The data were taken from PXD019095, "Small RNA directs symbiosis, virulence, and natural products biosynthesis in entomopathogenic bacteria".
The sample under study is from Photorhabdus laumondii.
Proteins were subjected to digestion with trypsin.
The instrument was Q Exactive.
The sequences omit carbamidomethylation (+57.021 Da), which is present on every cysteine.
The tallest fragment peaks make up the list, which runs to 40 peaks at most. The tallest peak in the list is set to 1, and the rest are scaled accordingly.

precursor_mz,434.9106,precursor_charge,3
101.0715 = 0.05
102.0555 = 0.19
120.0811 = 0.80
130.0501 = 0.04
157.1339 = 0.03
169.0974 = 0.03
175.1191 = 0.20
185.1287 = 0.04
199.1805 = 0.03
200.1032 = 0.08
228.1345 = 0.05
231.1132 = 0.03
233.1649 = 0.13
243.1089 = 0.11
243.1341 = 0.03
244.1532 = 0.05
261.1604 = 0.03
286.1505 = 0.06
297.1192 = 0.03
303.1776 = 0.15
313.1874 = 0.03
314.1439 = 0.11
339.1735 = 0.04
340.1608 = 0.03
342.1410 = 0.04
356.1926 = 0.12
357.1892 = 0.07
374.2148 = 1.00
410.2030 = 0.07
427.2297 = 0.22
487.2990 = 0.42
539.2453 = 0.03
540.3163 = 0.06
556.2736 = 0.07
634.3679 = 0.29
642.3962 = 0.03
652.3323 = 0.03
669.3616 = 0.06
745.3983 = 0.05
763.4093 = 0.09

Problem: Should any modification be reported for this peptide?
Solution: No.

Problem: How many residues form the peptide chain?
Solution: Peptide length = 11 residues.

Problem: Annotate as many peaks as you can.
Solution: 175.1191: y1 +R; 303.1776: y2 +Q; 374.2148: y3 +A; 487.2990: y4 +I; 244.1532: y4 2+; 634.3679: y5 +F; 763.4093: y6 +E; 228.1345: b2 +IN; 356.1926: b3 +Q; 427.2297: b4 +A; 540.3163: b5 +L; 669.3616: b6 +E; 286.1505: y2-NH3; 357.1892: y3-NH3; 745.3983: y6-H2O; 410.2030: b4-NH3; 652.3323: b6-NH3; 157.1339: internal AL-CO; 185.1287: internal AL; 200.1032: internal QA; 233.1649: internal FI-CO; 243.1089: internal NQ; 243.1341: internal LE; 261.1604: internal FI; 313.1874: internal QAL; 314.1439: internal NQA; 101.0715: Q immonium; 102.0555: E immonium; 120.0811: F immonium

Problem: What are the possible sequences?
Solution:
#1 INQALEFIAQR [99%]

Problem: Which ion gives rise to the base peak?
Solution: The annotation at m/z 374.2148 is y3, which stands for the last 3 residues (AQR), charge 1+.

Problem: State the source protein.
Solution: Glutamate--tRNA ligase (gltX, Q7N6Y2), residues 458 to 468.